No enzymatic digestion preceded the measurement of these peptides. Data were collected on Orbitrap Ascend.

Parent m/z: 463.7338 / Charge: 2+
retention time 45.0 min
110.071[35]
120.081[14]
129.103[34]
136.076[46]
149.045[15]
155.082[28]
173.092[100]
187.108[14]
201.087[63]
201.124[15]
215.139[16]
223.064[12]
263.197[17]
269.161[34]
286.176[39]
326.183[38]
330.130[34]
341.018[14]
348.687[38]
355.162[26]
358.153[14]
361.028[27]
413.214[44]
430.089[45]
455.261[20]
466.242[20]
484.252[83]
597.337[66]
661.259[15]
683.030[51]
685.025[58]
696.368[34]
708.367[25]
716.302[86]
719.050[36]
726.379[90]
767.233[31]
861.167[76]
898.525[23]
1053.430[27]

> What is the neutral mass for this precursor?
Applying (m/z − 1.00728) × 2 yields 925.453 Da.

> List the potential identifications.
AEELASGHL (99%)

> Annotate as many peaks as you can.
  269.161 y2
  326.183 y3
  413.214 y4
  484.252 y5
  597.337 y6
  726.379 y7
  201.087 b2
  330.130 b3
  466.242 y5-H2O
  708.367 y7-H2O
  173.092 a2
  110.071 imm(H)

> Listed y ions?
y2, y3, y4, y5, y6 and y7.

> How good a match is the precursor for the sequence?
A theoretical m/z of 463.7325 puts the error at +2.7 ppm.